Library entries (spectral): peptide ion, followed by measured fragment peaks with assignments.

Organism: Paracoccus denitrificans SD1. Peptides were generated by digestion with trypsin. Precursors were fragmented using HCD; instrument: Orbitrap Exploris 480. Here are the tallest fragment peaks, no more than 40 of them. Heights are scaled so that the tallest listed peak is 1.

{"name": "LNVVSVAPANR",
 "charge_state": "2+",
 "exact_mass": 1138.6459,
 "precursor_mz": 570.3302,
 "mzs": [84.081,86.097,97.362,110.072,120.081,129.103,136.076,147.113,157.134,168.076,171.148,173.056,175.119,183.113,211.108,219.116,228.134,247.111,267.143,282.181,292.130,327.203,381.249,382.171,396.224,440.224,457.252,528.290,560.795,568.234,572.353,627.357,681.328,714.389,732.386,758.413,813.456,893.479,912.524,972.506],
 "intensities": [0.087,0.586,0.142,0.175,0.043,0.106,0.279,0.040,0.043,0.219,0.068,0.041,0.201,0.077,0.112,0.088,1.000,0.086,0.082,0.061,0.043,0.374,0.081,0.123,0.041,0.080,0.247,0.272,0.129,0.041,0.110,0.144,0.083,0.746,0.100,0.100,0.472,0.039,0.141,0.039],
 "label": ["","immonium L/I","","","","","","","","","","","y1","","b2-NH3","","b2","","","","","b3","","","","y4-NH3","y4","y5","","","","y6","","y7","","","y8","","y9",""]}
Estimated confidence: 99%